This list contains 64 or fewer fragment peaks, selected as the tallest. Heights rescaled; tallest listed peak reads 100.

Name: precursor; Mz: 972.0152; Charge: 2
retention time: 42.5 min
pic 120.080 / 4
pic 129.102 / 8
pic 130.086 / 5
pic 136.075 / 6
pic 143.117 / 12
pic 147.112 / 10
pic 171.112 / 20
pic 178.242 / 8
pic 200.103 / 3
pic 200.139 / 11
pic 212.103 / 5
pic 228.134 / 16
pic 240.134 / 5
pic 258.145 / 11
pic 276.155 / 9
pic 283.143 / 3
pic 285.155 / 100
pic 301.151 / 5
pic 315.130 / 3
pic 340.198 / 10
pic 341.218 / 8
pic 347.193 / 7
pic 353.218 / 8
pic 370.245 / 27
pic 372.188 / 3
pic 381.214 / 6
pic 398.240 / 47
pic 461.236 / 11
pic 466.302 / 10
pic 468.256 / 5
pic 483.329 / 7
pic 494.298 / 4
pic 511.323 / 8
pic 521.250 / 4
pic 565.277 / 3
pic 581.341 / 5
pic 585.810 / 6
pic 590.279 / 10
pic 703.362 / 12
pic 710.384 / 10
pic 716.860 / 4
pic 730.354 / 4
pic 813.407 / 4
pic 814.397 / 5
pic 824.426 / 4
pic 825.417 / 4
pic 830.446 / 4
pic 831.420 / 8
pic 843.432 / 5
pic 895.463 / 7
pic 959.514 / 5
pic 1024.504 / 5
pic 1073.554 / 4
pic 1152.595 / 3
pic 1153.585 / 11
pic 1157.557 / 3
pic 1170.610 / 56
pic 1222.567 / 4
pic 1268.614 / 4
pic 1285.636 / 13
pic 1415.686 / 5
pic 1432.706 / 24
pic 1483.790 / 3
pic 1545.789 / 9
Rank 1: GLNLIFDPNKQLENAEK (prob. 0.99)
Modified residues: none
Chemical formula: C86H139N23O28
Calculated mass: 1942.0160 Da
Precursor mass error: -0.1 ppm
Cleavages seen: 15 of 16
Precursor neutral mass: 1942.016 Da
Order not fixed by the main ion series: G1-L2
Fragment ions: {"120.080": "imm(F)", "129.102": "y1-H2O", "130.086": "y1-NH3", "143.117": "a2", "147.112": "y1", "171.112": "b2", "200.139": "int. LN-CO", "212.103": "int. PN", "228.134": "int. LN", "258.145": "y2-H2O", "276.155": "y2", "285.155": "b3", "315.130": "int. ENA", "340.198": "int. PNK", "341.218": "int. LNL", "347.193": "y3", "370.245": "a4", "381.214": "b4-NH3", "398.240": "b4", "461.236": "y4", "468.256": "int. PNKQ", "483.329": "a5", "494.298": "b5-NH3", "511.323": "b5", "581.341": "int. PNKQL", "585.810": "y10++", "590.279": "y5", "703.362": "y6", "710.384": "int. PNKQLE", "716.860": "y12++", "813.407": "y7-H2O", "814.397": "y7-NH3", "831.420": "y7", "959.514": "y8", "1073.554": "y9", "1152.595": "y10-H2O", "1153.585": "y10-NH3", "1170.610": "y10", "1268.614": "y11-NH3", "1285.636": "y11", "1415.686": "y12-NH3", "1432.706": "y12", "1545.789": "y13"}

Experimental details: Material from Prevotella intermedia ATCC 25611 = DSM 20706 was analysed. Conditions of this sample: strain: ATCC 25611; medium: brain-heart infusion and tryptic soy broth with hemin, vitamin K and cysteine; time: 24 h growth. Proteins were cut into peptides with trypsin. Tandem mass spectra were obtained on Orbitrap Fusion Lumos.